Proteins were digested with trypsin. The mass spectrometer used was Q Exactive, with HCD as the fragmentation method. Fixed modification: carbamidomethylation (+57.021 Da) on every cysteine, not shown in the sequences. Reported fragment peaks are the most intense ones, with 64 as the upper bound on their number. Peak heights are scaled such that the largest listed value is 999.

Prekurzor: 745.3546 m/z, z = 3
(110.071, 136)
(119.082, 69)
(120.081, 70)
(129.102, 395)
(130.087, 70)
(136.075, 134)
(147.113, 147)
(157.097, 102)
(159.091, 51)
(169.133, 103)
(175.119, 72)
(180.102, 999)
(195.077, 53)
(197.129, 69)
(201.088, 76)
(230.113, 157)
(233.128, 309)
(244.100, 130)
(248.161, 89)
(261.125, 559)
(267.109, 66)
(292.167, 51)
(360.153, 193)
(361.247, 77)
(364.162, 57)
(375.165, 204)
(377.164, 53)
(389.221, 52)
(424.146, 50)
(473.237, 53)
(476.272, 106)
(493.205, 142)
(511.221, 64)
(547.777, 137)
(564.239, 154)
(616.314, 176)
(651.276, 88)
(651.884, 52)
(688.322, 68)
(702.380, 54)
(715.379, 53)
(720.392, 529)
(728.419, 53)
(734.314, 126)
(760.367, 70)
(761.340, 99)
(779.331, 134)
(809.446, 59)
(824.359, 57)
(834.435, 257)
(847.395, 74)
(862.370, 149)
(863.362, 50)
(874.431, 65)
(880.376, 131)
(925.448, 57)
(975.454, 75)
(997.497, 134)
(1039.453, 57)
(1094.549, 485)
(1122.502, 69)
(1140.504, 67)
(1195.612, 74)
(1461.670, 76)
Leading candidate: IM[+15.9949]PEHEASQTPYNPFDLTK (very high)
Theoretical neutral mass: 2233.0361 Da
Mass error: +2.6 ppm
Backbone bonds with an ion: 12 of 18
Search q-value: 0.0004
Precursor neutral mass: 2233.042 Da
Peak annotations: 110.071: immonium H, 120.081: immonium F, 129.102: y1-H2O, 130.087: y1-NH3, 136.075: immonium Y, 147.113: y1, 197.129: b2-CH4SO, 201.088: internal-EA, 230.113: internal-QT, 233.128: a2, 248.161: y2, 261.125: b2, 267.109: internal-EH, 360.153: internal-PFD, 361.247: y3, 364.162: internal-PEH, 375.165: internal-PYN, 377.164: b6^2+, 473.237: internal-PFDL, 476.272: y4, 493.205: internal-PEHE, 511.221: b9-H2O^2+, 547.777: y9^2+, 564.239: internal-PEHEA, 651.276: internal-PEHEAS, 702.380: y6-H2O, 720.392: y6, 734.314: internal-PYNPFD, 760.367: b7-CH4SO, 824.359: b7, 834.435: y7, 847.395: b8-CH4SO, 975.454: b9-CH4SO, 997.497: y8, 1039.453: b9, 1094.549: y9, 1140.504: b10, 1195.612: y10